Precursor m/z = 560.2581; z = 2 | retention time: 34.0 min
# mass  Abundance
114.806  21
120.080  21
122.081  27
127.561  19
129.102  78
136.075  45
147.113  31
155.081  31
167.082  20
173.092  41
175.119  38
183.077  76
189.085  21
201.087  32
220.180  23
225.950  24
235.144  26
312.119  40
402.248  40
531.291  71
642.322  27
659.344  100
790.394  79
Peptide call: EAEMQELNR
Conf.: 99%
Theoretical neutral mass: 1118.5026 Da
Share of listed intensity explained: 58%
Bond coverage: 6 of 8
Protein match: GOLD domain-containing protein (A0A3Q7H8P4)
Position in protein: 167-175
Order not shown by the fragments: E1-A2, L7-N8
Interpreted peaks:
a2+: 173.092
y1+: 175.119
b2-H2O+: 183.077
b2+: 201.087
b3-H2O+: 312.119
y3+: 402.248
y4+: 531.291
y5-NH3+: 642.322
y5+: 659.344
y6+: 790.394

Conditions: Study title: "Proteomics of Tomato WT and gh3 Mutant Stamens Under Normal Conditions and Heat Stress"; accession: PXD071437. Taxonomy: Solanum lycopersicum. Recorded for this sample: strain: Micro-Tom; material: stamens from 10 mm floral buds. The proteins were cleaved with trypsin. Instrument = Q Exactive.